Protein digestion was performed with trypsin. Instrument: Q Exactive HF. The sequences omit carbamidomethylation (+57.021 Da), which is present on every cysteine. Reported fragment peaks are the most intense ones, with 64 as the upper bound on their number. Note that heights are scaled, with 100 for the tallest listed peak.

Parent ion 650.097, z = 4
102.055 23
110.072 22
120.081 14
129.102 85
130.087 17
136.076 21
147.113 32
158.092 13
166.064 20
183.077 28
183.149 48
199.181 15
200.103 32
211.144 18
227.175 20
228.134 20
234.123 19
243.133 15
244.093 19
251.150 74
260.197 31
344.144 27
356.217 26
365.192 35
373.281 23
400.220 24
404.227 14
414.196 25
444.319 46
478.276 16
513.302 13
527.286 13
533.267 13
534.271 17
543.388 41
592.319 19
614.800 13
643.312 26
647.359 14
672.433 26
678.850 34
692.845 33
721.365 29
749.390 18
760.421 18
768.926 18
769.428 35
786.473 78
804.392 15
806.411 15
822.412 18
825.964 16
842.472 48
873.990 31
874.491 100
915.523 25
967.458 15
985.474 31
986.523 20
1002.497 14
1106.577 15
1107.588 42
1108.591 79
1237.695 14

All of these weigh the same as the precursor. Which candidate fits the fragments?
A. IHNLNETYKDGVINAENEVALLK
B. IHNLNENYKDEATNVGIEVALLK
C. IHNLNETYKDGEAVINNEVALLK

Candidate A. How many b and y ions does each candidate match? 20 for A, 11 for B and 16 for C.

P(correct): 99%
Assigned peaks: imm. E 102.055, imm. H 110.072, y1-H2O 129.102, y1-NH3 130.087, imm. Y 136.076, y1 147.113, int(LL-CO) 199.181, int(LL) 227.175, int(NL) 228.134, int(NE) 244.093, b2 251.150, y2 260.197, b3 365.192, y3 373.281, int(KDGV) 400.220, int(NEVA) 414.196, y4 444.319, b4 478.276, y5 543.388, b5 592.319, b10^2 614.800, b11^2 643.312, y6 672.433, b12^2 692.845, b6 721.365, b13^2 749.390, y7 786.473, b14^2 806.411, b7 822.412, y8 915.523, b8-H2O 967.458, b8 985.474